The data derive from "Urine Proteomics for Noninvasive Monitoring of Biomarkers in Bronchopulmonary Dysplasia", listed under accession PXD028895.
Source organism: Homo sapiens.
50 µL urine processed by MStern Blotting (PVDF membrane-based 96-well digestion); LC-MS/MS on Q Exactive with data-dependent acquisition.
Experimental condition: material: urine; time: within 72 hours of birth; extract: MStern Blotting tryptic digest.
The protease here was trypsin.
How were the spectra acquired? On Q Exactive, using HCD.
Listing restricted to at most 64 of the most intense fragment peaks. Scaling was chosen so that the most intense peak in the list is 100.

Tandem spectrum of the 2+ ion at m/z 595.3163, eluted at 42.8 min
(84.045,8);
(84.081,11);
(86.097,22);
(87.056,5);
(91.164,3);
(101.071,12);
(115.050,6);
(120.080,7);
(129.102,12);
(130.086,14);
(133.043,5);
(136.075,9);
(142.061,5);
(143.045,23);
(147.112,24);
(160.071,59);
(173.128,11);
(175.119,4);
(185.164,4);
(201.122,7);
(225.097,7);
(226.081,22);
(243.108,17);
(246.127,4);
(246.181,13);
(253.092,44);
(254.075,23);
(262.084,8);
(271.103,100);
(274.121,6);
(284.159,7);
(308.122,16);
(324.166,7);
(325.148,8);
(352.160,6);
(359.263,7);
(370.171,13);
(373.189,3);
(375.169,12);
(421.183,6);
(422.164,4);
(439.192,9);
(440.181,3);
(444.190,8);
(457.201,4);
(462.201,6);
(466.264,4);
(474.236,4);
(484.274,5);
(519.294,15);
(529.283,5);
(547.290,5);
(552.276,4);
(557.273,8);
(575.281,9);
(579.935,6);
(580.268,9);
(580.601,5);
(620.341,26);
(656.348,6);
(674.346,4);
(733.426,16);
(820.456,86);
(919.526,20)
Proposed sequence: [Formyl]-NQVSLTC[Carbamidomethyl]LVK
Match confidence: good, 85%
Precursor error: +0.7 ppm; Cleavages seen: 9 of 9; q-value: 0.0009; Measured neutral mass: 1188.618 Da
Fragment annotation: 147.112: y1 | 246.181: y2 | 359.263: y3 | 519.294: y4 | 620.341: y5 | 733.426: y6 | 820.456: y7 | 919.526: y8 | 143.045: b1 | 271.103: b2 | 370.171: b3 | 457.201: b4 | 129.102: y1-H2O | 130.086: y1-NH3 | 253.092: b2-H2O | 254.075: b2-NH3 | 352.160: b3-H2O | 439.192: b4-H2O | 440.181: b4-NH3 | 552.276: b5-H2O | 115.050: a1 | 243.108: a2 | 173.128: int SL-CO | 201.122: int SL | 246.127: int C[Carbamidomethyl]L-CO | 262.084: int TC[Carbamidomethyl] | 274.121: int C[Carbamidomethyl]L | 373.189: int C[Carbamidomethyl]LV | 375.169: int LTC[Carbamidomethyl] | 462.201: int SLTC[Carbamidomethyl] | 474.236: int TC[Carbamidomethyl]LV | 84.045: immonium Q-NH3 | 84.081: immonium K-NH3 | 86.097: immonium L/I | 87.056: immonium N | 101.071: immonium Q | 133.043: immonium C(cam)